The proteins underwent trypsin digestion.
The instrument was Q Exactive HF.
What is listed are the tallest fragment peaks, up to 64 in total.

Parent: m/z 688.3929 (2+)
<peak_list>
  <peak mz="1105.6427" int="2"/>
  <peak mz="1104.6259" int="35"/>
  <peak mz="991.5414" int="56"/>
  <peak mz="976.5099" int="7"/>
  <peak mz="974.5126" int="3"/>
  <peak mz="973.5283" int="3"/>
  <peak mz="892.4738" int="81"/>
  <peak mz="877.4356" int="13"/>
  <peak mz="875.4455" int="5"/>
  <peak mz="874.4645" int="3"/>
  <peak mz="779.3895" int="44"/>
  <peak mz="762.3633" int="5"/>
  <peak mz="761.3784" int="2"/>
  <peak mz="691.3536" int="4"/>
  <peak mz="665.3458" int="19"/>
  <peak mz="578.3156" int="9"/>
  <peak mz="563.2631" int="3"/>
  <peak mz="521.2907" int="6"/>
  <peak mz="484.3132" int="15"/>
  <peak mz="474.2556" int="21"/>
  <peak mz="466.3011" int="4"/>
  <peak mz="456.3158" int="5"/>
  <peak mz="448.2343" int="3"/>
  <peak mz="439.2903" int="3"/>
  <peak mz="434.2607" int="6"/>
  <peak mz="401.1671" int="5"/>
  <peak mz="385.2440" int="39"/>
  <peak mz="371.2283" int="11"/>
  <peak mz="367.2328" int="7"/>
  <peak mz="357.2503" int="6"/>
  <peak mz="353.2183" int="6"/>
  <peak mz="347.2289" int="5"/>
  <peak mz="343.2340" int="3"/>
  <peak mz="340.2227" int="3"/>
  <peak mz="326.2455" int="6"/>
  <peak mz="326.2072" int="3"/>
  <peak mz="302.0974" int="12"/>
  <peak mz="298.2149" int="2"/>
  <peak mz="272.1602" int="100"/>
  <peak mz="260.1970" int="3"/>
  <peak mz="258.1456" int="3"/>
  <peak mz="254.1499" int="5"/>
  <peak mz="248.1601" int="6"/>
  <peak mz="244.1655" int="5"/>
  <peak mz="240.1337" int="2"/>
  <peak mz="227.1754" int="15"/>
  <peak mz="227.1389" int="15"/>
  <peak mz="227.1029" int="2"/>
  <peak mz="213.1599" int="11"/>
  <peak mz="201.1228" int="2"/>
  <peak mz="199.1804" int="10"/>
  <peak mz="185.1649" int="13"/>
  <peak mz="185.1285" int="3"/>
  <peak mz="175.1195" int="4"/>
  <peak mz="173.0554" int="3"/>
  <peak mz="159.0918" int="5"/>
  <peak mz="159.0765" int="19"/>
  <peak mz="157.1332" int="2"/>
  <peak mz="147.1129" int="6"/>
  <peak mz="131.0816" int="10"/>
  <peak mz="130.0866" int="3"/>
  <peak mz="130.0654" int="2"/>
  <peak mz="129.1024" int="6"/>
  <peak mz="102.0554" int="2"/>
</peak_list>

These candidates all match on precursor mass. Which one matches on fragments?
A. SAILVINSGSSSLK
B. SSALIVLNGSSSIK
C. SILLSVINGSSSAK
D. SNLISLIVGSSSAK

Option A, SAILVINSGSSSLK. Counting the matched b and y ions gives 15 for A, 6 for B, 2 for C and 1 for D.

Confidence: 99%
Peak labels: y1-H2O+ 129.1024, y1-NH3+ 130.0866, a2+ 131.0816, y1+ 147.1129, AI-CO internal 157.1332, b2+ 159.0765, AI internal 185.1285, LV-CO internal 185.1649, IL-CO internal 199.1804, SL internal 201.1228, LV internal 213.1599, IL internal 227.1754, a3+ 244.1655, b3-H2O+ 254.1499, y2+ 260.1970, b3+ 272.1602, AIL internal 298.2149, ILV internal 326.2455, y3+ 347.2289, a4+ 357.2503, b4-H2O+ 367.2328, b4+ 385.2440, y4+ 434.2607, a5+ 456.3158, b5-H2O+ 466.3011, b5+ 484.3132, y5+ 521.2907, y6+ 578.3156, y7+ 665.3458, y8-H2O+ 761.3784, y8-NH3+ 762.3633, y8+ 779.3895, y9-H2O+ 874.4645, y9-NH3+ 875.4455, y9+ 892.4738, y10-H2O+ 973.5283, y10-NH3+ 974.5126, y10+ 991.5414, y11+ 1104.6259